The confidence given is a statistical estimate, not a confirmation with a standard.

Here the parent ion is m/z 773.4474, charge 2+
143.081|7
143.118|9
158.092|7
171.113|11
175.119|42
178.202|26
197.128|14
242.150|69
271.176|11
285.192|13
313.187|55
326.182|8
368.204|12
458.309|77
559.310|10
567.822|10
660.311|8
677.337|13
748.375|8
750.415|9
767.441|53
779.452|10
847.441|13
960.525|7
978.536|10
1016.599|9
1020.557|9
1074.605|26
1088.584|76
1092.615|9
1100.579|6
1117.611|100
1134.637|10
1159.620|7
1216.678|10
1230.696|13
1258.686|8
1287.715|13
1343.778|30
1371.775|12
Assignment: AAVAVPNRPPDAVLR
ID confidence: 99%
Modified residues: none
Calculated mass: 1544.8787 Da
Cleavages seen: 9 of 14
Order taken from the database: P6-R8, P9-D11
Fragment ions:
y10-NH3	1117.61
y4	458.31
b11	1088.58
b3	242.15
b4	313.19
y7	767.44
y1	175.12
a14	1343.78
int(VP)	197.13
y12-NH3	1287.72
a4	285.19
a13	1230.70
int(PNRPPD)	677.34
b14	1371.78
int(PNR)	368.20
int(AV)	171.11
y2-NH3	271.18
y10-NH3++	559.31
y10	1134.64
y11-NH3	1216.68
y10++	567.82
b8	779.45
y7-NH3	750.42
y9-NH3	1020.56
int(AV-CO)	143.12
b13	1258.69
b2	143.08
y1-NH3	158.09
b12	1159.62

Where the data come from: Source organism: Mus musculus. Sample details: run type: fraction series; material: liver; genotype: Hlcs floxed; time: 24 h fasted; tmt mix: eGFP-injected control and iCre-injected Hlcs liver knockout; fraction: 6. For digestion, trypsin was used. Spectra from Orbitrap Fusion Lumos, fragmentation method HCD.